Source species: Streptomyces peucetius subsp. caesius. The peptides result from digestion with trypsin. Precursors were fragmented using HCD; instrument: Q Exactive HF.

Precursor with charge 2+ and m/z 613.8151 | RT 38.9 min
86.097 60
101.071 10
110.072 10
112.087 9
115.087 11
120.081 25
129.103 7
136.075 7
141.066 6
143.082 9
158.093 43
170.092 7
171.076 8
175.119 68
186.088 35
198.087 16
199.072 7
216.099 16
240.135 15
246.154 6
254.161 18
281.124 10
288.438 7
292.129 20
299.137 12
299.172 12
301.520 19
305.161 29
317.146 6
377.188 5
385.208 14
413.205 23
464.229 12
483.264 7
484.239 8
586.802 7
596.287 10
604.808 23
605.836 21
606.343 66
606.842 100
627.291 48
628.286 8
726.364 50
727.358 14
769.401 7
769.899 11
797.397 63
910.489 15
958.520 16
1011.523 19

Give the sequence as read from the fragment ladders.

The precursor ion (m/z 613.8151, charge 2+) has a neutral mass of 1225.616 Da.

y series, C-terminal end first, starting from the mass of water plus a proton (19.018):
y1 175.119: +156.101 = R
y2 246.154: +71.035 = A
y4 464.229: +218.075 = a gap that fits A + M(+15.99), or M + S (order open)
y5 627.291: +163.062 = Y
y6 726.364: +99.073 = V
y7 797.397: +71.033 = A
y8 910.489: +113.092 = L/I
y9 1011.523: +101.034 = T
MH+ - last y ion: 215.10 = a gap that fits N + T, or Q + S (order open)

Reading from the N-terminal end, the b series starts at a proton (1.007):
b2 216.099: +215.092 = a gap that fits N + T, or Q + S (order open)
b3 317.146: +101.047 = T

Result: [215.092 Da]TLAVY[218.075 Da]AR, incomplete where a mass is shown. Each L may be isoleucine.

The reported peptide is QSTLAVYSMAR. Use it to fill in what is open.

215.092 = QS (calculated 215.091)
218.075 = SM (calculated 218.073)
The whole peptide comes to 1225.613 Da, against 1225.616 measured.

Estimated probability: 99%
Fragment matches:
175.119 y1
797.397 y7
86.097 L/I immonium
726.364 y6
627.291 y5
158.093 y1-NH3
604.808 prec-H2O²⁺
413.205 b4-NH3
1011.523 y9
216.099 b2
198.087 b2-H2O
910.489 y8
464.229 y4
299.137 b3-H2O
101.071 a1
112.087 R-NH3 immonium
484.239 b5-NH3
136.075 Y immonium
199.072 b2-NH3
246.154 y2
317.146 b3